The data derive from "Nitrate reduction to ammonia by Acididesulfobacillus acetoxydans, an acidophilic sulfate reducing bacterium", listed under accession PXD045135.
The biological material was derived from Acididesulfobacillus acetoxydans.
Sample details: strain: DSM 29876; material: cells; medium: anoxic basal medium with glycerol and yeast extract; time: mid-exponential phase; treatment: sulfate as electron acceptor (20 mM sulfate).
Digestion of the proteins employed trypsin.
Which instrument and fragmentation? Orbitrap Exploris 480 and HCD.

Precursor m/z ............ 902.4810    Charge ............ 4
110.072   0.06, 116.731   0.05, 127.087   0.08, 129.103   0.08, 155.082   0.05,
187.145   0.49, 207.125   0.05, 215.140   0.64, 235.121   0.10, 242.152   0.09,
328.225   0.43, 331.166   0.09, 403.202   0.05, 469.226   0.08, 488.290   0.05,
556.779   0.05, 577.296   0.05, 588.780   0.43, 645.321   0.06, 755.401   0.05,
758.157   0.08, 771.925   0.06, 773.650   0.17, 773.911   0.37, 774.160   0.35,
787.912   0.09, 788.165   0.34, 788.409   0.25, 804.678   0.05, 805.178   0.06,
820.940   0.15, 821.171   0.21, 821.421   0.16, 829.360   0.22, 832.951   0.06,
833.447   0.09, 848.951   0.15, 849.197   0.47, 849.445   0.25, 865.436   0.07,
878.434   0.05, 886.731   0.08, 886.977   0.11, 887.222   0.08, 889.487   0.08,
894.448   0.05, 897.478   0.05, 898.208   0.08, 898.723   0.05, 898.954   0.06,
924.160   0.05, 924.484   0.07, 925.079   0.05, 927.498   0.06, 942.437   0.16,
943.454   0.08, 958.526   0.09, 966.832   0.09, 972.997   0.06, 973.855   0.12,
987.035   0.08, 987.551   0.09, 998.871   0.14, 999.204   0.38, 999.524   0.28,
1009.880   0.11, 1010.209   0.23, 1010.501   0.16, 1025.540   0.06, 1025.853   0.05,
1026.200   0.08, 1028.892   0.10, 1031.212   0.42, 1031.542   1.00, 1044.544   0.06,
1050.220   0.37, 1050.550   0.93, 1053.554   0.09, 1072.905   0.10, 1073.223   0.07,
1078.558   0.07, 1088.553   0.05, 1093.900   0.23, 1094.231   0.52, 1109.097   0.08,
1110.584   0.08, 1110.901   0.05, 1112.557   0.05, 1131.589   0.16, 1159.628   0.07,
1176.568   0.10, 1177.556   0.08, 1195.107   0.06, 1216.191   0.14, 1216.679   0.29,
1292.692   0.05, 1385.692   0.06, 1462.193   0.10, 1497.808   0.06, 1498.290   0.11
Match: TILMGPPGAGKGTQAAVLVDRFHIPHISTGDM[+15.9949]FR [90%]
PTMs: oxidation on M32
Chemical formula: C160H256N46O45S2
Error: +9.7 ppm
Protein match: Adenylate kinase (adk, A0A8S0WEI5)
Order not fixed by the main ion series: T1-I2, P7-A16, V17-D20, R21-H23, P25-H26, S28-D31, M32-R34
Labelled peaks:
110.07 → imm. H
187.15 → a2
215.14 → b2
235.12 → y3++
242.15 → int. AAV
328.23 → b3
469.23 → y3
556.78 → y10-CH4SO++
577.30 → y14+++
588.78 → y10++
645.32 → y11++
829.36 → y7
848.95 → y32++++
849.20 → y32++++ 13C
849.45 → y32++++ 13C2
865.44 → y14++
898.21 → p-NH3++++
942.44 → y8
998.87 → y28+++
999.20 → y28+++ 13C
1031.21 → y29+++
1031.54 → y29+++ 13C
1050.22 → y30+++
1050.55 → y30+++ 13C
1078.56 → y18++
1093.90 → y31+++
1094.23 → y31+++ 13C
1112.56 → y10-CH4SO
1131.59 → y32+++
1159.63 → b23++
1176.57 → y10
1216.19 → b24++
1292.69 → b14-NH3
1497.81 → y28++